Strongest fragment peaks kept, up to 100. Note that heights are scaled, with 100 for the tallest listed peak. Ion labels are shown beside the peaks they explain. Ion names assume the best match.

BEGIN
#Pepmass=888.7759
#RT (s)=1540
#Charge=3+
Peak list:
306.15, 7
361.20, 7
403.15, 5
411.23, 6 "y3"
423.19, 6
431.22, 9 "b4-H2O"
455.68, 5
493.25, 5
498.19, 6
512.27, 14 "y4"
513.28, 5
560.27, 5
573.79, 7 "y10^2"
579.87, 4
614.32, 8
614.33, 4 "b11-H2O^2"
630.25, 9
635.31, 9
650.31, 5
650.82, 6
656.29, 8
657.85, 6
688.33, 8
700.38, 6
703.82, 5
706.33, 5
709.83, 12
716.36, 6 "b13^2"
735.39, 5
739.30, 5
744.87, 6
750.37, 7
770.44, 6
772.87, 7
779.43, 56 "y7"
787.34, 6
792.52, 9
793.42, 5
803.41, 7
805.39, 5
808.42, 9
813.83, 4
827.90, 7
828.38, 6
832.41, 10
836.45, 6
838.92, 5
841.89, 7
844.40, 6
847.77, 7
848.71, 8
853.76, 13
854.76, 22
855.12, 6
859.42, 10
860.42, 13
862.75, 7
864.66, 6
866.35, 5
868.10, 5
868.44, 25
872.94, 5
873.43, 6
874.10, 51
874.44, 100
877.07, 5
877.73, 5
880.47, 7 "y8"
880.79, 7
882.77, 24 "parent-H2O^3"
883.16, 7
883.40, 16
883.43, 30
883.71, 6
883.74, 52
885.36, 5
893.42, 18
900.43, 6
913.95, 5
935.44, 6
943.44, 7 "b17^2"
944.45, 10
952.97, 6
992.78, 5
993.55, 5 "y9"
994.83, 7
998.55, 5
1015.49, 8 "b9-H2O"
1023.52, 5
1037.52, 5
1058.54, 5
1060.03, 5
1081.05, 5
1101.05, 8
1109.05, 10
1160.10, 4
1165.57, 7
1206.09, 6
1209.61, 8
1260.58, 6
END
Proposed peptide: TFTVTEKPEVIDASELTPAVTTYK with an aluminium ion in place of three protons (+23.958 Da) (unlocalised), probability 40%

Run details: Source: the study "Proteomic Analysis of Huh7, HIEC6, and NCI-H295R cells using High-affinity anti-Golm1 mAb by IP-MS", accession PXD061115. The sample was obtained from Homo sapiens. Sample conditions: strain: NCI-H295R; treatment: anti-Golm1 (GP73) antibody pull-down; extract: immunoprecipitation. The digestion used trypsin. For these measurements the instrument was Bruker Daltonics timsTOF series.